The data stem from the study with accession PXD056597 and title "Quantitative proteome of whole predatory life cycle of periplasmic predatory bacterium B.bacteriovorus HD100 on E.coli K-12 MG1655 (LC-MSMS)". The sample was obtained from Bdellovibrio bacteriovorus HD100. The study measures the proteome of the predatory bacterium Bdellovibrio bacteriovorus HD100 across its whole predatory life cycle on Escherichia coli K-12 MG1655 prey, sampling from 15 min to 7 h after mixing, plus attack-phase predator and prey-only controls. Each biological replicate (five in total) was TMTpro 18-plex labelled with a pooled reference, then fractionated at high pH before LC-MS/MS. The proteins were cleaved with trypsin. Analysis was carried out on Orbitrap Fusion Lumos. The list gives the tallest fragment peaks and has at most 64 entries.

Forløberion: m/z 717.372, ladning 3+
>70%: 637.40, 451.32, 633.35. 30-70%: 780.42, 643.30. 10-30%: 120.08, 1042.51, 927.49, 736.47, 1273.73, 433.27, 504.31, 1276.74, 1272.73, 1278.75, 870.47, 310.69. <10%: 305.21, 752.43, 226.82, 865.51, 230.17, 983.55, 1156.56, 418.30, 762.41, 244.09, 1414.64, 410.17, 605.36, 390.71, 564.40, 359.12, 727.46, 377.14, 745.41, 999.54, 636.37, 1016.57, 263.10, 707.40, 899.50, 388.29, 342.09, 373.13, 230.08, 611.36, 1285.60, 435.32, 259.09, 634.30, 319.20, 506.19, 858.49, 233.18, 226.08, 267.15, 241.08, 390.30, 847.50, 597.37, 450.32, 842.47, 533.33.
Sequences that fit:
* [+304.2071]-QAEFFDNEEVWK[+304.2071] - 99%
Modifications: a TMTpro tag on the N-terminus and a TMTpro tag on K12
Formula: C87[13C]14H146N18[15N]4O29
Monoisotopic mass: 2149.0977 Da
Intensity explained: 72%
Cleavages seen: 11 of 11
Protein: Transglycosylase SLT domain-containing protein (Bd1220, Q6MNM6)
Precursor neutral mass: 2149.094 Da
Order taken from the database: none
What each peak is:
y1	451.32
y2	637.40
y2²⁺	319.20
y3	736.47
y4	865.51
b1	433.27
b2	504.31
b3	633.35
b4	780.42
b5	927.49
b6	1042.51
b7	1156.56
b8	1285.60
b9	1414.64
y2-NH3²⁺	310.69
y4-H2O	847.50
b4-H2O	762.41
a3	605.36
a4	752.43
a5	899.50
internal NE-H2O	226.08
internal DN	230.08
internal EE-H2O	241.08
internal NE	244.09
internal EE	259.09
internal FD	263.10
internal DNE	359.12
internal NEE	373.13
internal FDN	377.14
internal FFD	410.17
internal FDNE	506.19
immonium F	120.08
whole tag	305.21